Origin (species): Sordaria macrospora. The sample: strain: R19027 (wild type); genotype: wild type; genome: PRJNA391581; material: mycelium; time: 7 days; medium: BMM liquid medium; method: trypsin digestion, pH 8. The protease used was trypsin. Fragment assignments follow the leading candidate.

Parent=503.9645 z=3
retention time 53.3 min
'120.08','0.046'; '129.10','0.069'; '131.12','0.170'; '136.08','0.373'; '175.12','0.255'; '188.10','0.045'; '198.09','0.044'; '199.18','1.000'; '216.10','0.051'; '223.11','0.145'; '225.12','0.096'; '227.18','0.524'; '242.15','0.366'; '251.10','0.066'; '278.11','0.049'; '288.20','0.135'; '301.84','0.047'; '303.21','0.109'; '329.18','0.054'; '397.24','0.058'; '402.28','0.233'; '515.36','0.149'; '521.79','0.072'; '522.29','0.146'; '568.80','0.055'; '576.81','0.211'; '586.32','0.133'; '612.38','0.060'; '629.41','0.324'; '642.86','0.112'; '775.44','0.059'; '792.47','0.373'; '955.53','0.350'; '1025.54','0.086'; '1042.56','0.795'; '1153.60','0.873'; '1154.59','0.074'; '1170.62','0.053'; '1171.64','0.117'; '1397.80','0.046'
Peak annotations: 136.08: immonium Y, 175.12: y1, 188.10: int. QS-CO, 198.09: int. QS-H2O, 199.18: a2, 216.10: int. QS, 223.11: int. SY-CO, 227.18: b2, 242.15: int. IQ, 251.10: int. SY, 278.11: int. YN, 303.21: y2, 329.18: int. IQS, 402.28: y3, 515.36: y4, 521.79: y8++, 576.81: y9-H2O++, 612.38: y5-NH3, 629.41: y5, 775.44: y6-NH3, 792.47: y6, 955.53: y7, 1025.54: y8-NH3, 1042.56: y8, 1153.60: y9-NH3, 1170.62: y9
Best candidate: LLIQSYYNIVKR
Posterior probability: 0.99
Modifications: none | Error: +0.1 ppm | Matched intensity: 84% | Bonds covered: 10 of 11 | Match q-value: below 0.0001 | Source protein: Vacuolar protein sorting-associated protein 1 (SMACR_04485, A0A8S8ZX08) | Protein positions: 624-635 | Taxon: Sordaria macrospora | Precursor neutral mass: 1508.872 Da